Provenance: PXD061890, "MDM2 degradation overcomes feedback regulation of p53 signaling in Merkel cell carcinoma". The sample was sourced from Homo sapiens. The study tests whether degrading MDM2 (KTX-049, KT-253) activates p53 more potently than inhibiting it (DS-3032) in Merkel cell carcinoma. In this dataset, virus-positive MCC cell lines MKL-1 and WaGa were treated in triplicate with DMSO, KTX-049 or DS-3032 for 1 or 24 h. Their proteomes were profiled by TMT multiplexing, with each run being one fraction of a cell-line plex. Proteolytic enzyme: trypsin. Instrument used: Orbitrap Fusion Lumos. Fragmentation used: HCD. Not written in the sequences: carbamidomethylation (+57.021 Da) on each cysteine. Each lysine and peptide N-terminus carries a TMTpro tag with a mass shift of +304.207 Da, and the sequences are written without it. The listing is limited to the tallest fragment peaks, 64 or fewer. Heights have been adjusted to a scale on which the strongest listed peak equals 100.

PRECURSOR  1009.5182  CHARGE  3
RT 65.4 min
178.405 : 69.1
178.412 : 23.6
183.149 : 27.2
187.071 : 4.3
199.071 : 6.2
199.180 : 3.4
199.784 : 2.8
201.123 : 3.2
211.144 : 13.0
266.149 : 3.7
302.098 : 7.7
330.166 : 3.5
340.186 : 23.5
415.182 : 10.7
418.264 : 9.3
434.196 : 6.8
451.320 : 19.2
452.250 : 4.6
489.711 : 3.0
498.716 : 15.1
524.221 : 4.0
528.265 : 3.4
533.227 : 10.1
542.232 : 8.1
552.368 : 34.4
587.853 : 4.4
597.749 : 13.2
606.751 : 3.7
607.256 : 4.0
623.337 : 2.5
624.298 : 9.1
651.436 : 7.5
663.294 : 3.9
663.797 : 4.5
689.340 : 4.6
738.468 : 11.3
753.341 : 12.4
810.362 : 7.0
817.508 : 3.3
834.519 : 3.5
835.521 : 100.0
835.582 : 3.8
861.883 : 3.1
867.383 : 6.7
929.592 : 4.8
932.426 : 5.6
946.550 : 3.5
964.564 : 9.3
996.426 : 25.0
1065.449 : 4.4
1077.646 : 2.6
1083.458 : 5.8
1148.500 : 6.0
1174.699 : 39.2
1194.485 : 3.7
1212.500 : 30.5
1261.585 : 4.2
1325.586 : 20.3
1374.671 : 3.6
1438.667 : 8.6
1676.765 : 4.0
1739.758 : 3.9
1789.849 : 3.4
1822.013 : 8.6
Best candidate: M(ox)GDEGGESELLGEDLPLEPSVTK 0.99
Monoisotopic mass: 3025.5299 Da
Precursor mass error: +1.0 ppm
Matched intensity: 70%
Bond coverage: 19 of 22
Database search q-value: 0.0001
Protein: C-Jun-amino-terminal kinase-interacting protein 4 (SPAG9, O60271)
Protein positions: 1283-1305
Species: Homo sapiens
Precursor neutral mass: 3025.533 Da
Order not fixed by the main ion series: G2-D3, G12-D14
What each peak is:
| m/z | ion |
|---|---|
| 835.521 | y5 |
| 1174.699 | y8 |
| 552.368 | y2 |
| 1212.500 | b9 |
| 183.149 | LP-CO internal |
| 996.426 | b7 |
| 340.186 | PLE internal |
| 1325.586 | b10 |
| 451.320 | y1 |
| 211.144 | LP internal |
| 753.341 | b4 |
| 738.468 | y4 |
| 415.182 | LGED internal |
| 418.264 | y5²⁺ |
| 964.564 | y6 |
| 624.298 | b3 |
| 1438.667 | b11 |
| 302.098 | GDE internal |
| 651.436 | y3 |
| 810.362 | b5 |
| 867.383 | b6 |
| 1148.500 | b9-CH4SO |
| 1083.458 | b8 |
| 932.426 | b7-CH4SO |
| 452.250 | b1 |
| 689.340 | b4-CH4SO |
| 587.853 | y8²⁺ |
| 1065.449 | b8-H2O |
| 187.071 | EG internal |
| 1261.585 | b10-CH4SO |
| 1739.758 | b14 |
| 1194.485 | b9-H2O |
| 1374.671 | b11-CH4SO |
| 330.166 | SEL internal |
| 946.550 | y6-H2O |
| 817.508 | y5-H2O |
| 201.123 | VT internal |
| 1077.646 | y7 |
| 623.337 | PLEPSV internal |